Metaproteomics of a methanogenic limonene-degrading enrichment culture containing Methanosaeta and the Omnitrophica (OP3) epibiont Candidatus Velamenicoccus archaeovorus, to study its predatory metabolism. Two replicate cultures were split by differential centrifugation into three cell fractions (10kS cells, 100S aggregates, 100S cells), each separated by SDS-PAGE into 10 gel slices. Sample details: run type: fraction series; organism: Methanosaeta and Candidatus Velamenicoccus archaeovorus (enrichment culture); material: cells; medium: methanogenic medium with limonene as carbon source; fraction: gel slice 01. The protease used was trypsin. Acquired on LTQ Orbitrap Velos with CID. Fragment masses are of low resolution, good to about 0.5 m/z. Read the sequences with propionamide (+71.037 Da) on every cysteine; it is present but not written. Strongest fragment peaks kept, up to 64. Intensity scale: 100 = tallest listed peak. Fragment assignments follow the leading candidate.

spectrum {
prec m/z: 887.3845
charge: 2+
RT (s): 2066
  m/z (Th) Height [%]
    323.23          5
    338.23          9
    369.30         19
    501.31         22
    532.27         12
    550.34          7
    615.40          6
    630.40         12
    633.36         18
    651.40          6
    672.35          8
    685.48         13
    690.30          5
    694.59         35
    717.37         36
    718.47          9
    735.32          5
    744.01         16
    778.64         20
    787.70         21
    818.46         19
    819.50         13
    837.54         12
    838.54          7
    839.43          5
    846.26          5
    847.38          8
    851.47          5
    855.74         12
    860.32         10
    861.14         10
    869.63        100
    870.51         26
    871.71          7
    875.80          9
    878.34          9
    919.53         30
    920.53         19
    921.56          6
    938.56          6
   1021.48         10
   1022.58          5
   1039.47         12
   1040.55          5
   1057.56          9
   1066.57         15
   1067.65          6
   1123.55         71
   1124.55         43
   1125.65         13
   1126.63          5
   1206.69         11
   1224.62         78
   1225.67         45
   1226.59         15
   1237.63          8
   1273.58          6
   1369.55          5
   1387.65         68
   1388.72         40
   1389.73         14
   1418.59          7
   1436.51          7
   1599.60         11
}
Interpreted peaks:
mz,ion
338.23,y2
501.31,y3
630.40,y4
717.37,y5
818.46,y6
919.53,y7
1066.57,y8
1123.55,y9
1224.62,y10
1387.65,y11
694.59,y11²⁺
744.01,y12²⁺
787.70,y13²⁺
550.34,b5
651.40,b6
1057.56,b10
1273.58,b12
1599.60,b14
1369.55,y11-H2O
685.48,y11-H2O²⁺
778.64,y13-H2O²⁺
369.30,b4-H2O
532.27,b5-H2O
633.36,b6-H2O
690.30,b7-H2O
938.56,b9-H2O
1039.47,b10-H2O
1418.59,b13-H2O
878.34,precursor-H2O²⁺
718.47,y5 iso1
920.53,y7 iso1
1067.65,y8 iso1
1124.55,y9 iso1
1225.67,y10 iso1
1388.72,y11 iso1
Ranked matches:
1) EASVYTGM[Oxidation]TTSEYYR (very strong)
Modified residues: oxidation on M8
Elemental formula: C76H112N18O29S
Calculated mass: 1772.7563 Da
Precursor mass error: -1.1 ppm
Explained intensity: 68%
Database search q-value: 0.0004
Precursor neutral mass: 1772.754 Da